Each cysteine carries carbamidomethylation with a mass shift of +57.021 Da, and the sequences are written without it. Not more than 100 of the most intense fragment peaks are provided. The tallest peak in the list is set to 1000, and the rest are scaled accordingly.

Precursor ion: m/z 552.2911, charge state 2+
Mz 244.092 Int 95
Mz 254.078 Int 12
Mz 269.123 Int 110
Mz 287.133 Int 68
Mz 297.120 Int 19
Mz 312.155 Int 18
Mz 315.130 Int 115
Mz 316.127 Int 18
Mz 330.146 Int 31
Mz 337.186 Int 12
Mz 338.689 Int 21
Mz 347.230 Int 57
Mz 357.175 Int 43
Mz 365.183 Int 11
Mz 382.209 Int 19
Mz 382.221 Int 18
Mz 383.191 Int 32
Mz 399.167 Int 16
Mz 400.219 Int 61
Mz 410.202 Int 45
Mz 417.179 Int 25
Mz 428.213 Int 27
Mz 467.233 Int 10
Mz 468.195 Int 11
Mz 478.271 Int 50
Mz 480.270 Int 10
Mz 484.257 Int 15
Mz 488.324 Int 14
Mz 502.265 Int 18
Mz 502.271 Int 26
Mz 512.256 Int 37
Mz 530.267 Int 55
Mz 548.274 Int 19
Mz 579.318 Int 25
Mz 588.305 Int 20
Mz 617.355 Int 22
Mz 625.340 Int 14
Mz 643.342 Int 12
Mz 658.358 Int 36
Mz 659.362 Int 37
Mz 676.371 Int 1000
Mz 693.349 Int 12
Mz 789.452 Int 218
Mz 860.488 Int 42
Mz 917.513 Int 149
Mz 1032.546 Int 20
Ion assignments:
244.092 → b3
287.133 → a4
297.120 → b4-H2O
315.130 → b4
330.146 → internal PTM
338.689 → y6 2+
347.230 → y3
357.175 → internal DGAL
400.219 → a5
410.202 → b5-H2O
417.179 → internal PTMS
428.213 → b5
478.271 → y4
530.267 → internal PTMSL
579.318 → y5
658.358 → y6-H2O
676.371 → y6
789.452 → y7
860.488 → y8
917.513 → y9
1032.546 → y10
Peptide matches:
#1 ADGALPTMSLK	99%
Modifications: none; Calculated monoisotopic mass: 1102.5692 Da; Matched intensity: 80%; Bond coverage: 8 of 10; Protein match: Putative aldolase class 2 protein CC_1201 (CC_1201, Q9A8Z4); Residues: 2-12

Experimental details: Sample: Caulobacter vibrioides NA1000. Experimental condition: strain: NA1000; material: whole cells. Digestion: trypsin. Spectrometer: timsTOF Pro.